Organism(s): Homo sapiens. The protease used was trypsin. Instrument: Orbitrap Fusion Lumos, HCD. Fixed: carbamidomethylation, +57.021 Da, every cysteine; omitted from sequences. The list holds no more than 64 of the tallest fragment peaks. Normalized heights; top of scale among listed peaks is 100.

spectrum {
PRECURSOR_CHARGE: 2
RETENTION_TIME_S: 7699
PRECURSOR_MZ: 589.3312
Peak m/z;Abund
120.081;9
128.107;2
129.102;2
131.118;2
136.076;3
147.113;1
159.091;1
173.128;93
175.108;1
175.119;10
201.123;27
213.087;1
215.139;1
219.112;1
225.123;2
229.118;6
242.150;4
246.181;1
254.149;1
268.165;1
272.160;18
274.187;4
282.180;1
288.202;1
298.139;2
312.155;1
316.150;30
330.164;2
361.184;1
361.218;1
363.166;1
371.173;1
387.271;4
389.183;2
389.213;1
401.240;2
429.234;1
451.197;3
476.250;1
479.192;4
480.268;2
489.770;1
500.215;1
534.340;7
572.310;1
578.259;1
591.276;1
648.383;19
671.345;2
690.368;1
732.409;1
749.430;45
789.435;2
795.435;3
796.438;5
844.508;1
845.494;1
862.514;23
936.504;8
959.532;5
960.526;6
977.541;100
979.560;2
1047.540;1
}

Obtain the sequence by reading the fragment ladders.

The precursor ion at m/z 589.3312 carries charge 2+, so its neutral mass is 1176.648 Da.

The y-ion series, read from the C-terminus, with a start of 19.018 (water plus a proton):
y1 175.119: +156.101 = R
y2 274.187: +99.068 = V
y3 387.271: +113.084 = L/I
y4 534.340: +147.069 = F
y5 648.383: +114.043 = N
y6 749.430: +101.047 = T
y7 862.514: +113.084 = L/I
y8 977.541: +115.027 = D
Mass difference, last y ion to MH+: 200.11 = a gap consistent with L/I + S, or T + V

Stepping through the b ions from the N-terminus, beginning from a proton (1.007):
b2 201.123: +200.116 = a gap consistent with L/I + S, or T + V
b3 316.150: +115.027 = D
b4 429.234: +113.084 = L/I

These steps get as far as [gap 200.116]DLTNFLVR, leaving the gaps open. I and L are not distinguished.

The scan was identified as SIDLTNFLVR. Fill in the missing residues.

Gap 200.116 -> SI (200.116)
Whole peptide: calculated 1176.650 Da, measured 1176.648.

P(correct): 0.99
Ions assigned: 175.12 (y1), 274.19 (y2), 387.27 (y3), 534.34 (y4), 648.38 (y5), 749.43 (y6), 862.51 (y7), 977.54 (y8), 201.12 (b2), 316.15 (b3), 429.23 (b4), 732.41 (y6-NH3), 844.51 (y7-H2O), 845.49 (y7-NH3), 959.53 (y8-H2O), 480.27 (y8-H2O++), 298.14 (b3-H2O), 173.13 (a2), 401.24 (a4), 215.14 (internal-LT), 229.12 (internal-ID), 312.16 (internal-DLT-H2O), 330.16 (internal-DLT), 363.17 (internal-TNF), 476.25 (internal-LTNF), 120.08 (immonium F)